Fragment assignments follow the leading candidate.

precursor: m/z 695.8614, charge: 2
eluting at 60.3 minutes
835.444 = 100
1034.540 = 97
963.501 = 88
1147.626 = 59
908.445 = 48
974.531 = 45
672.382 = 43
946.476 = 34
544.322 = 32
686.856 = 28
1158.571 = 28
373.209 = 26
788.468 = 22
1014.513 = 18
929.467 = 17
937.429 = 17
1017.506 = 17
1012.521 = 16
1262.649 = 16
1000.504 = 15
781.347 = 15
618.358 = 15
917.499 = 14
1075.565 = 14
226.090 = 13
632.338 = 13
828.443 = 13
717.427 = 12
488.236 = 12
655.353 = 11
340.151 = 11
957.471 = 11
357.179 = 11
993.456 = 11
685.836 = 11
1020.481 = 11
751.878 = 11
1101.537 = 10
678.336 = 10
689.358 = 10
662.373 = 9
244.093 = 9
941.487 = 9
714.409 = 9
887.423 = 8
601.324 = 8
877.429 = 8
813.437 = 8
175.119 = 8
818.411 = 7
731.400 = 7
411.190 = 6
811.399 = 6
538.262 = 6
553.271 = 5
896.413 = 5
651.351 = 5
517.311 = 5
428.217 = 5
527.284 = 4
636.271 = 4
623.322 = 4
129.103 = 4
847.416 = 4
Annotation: y1 = 175.12 | y5 = 544.32 | y6 = 672.38 | y7 = 835.44 | y8 = 963.50 | y9 = 1034.54 | y10 = 1147.63 | y11 = 1262.65 | b2 = 244.09 | b3 = 357.18 | b4 = 428.22 | y6-NH3 = 655.35 | y7-NH3 = 818.41 | y8-NH3 = 946.48 | y9-NH3 = 1017.51 | y11-NH3(2+) = 623.32 | b3-NH3 = 340.15 | b4-NH3 = 411.19 | b5-H2O = 538.26 | parent-H2O(2+) = 686.86
Suggested sequence: QDLAQYQGALQR - 0.99
Modified residues: none
Calculated monoisotopic mass: 1389.7001 Da
Matched intensity: 51%
Cleavages seen: 8 of 11
Protein's organism: Toxoplasma gondii
Residues whose order the peaks leave open: G8-Q11
Probably co-isolated: ETGSGENLLDPEK, 2+, precursor 694.83. Ions: y3 = 373.21 | y4 = 488.24 | y5 = 601.32 | y6 = 714.41 | y7 = 828.44 | y9 = 1014.51 | y11 = 1158.57

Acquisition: The study's record names Homo sapiens and Toxoplasma gondii RH. Proteins were proteolysed with trypsin. The measurements were made on Q Exactive HF.